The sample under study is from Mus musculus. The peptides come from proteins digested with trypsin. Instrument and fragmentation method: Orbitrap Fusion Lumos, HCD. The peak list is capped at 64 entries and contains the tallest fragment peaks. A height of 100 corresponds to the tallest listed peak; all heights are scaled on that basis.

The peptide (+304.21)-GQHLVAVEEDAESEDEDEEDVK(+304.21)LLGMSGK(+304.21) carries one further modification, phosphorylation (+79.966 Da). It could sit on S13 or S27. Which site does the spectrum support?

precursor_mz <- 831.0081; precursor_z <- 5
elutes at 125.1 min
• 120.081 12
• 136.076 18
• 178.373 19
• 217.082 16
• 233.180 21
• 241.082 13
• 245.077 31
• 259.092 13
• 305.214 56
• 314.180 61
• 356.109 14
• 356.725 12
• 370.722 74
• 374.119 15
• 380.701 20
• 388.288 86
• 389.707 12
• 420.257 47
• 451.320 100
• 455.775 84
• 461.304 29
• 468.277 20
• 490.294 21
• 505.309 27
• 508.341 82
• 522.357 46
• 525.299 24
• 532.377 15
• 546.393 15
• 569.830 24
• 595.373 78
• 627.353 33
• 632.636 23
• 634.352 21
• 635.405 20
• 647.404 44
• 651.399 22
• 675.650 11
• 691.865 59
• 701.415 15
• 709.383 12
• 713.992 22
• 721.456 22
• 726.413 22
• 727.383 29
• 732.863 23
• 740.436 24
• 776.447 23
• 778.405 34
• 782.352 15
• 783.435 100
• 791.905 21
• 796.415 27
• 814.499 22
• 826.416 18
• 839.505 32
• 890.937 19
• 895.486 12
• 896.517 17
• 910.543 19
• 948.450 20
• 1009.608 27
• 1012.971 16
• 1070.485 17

The signal assigned to y3+ at 595.373, y4+ at 726.413 and y5+ at 783.435 is compatible with S13 and not with S27. The site is S13, and the peptide is written (+304.21)-GQHLVAVEEDAES(+79.97)EDEDEEDVK(+304.21)LLGMSGK(+304.21).

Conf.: 99%
Fragment ions: 217.08 -> int ED-CO, 241.08 -> int EE-H2O, 245.08 -> int ED, 259.09 -> int EE, 305.21 -> intact tag, 314.18 -> b3++, 356.11 -> int EED-H2O, 370.72 -> b4++, 374.12 -> int EED, 420.26 -> b5++, 451.32 -> y1+, 455.78 -> b6++, 490.29 -> b2+, 505.31 -> b7++, 508.34 -> y2+, 532.38 -> int VK(+304.21), 546.39 -> int K(+304.21)L, 569.83 -> b8++, 595.37 -> y3+, 627.35 -> b3+, 634.35 -> b9++, 647.40 -> int DVK(+304.21), 691.87 -> b10++, 709.38 -> y4-NH3+, 721.46 -> y8++, 726.41 -> y4+, 727.38 -> b11++, 740.44 -> b4+, 776.45 -> int EDVK(+304.21), 783.44 -> y5+, 791.91 -> b12++, 826.42 -> b13-H3PO4++, 839.51 -> b5+, 890.94 -> b14-H3PO4++, 896.52 -> y6+, 910.54 -> b6+, 948.45 -> b15-H3PO4++, 1009.61 -> b7+, 1012.97 -> b16-H3PO4++, 1070.49 -> b17-H3PO4++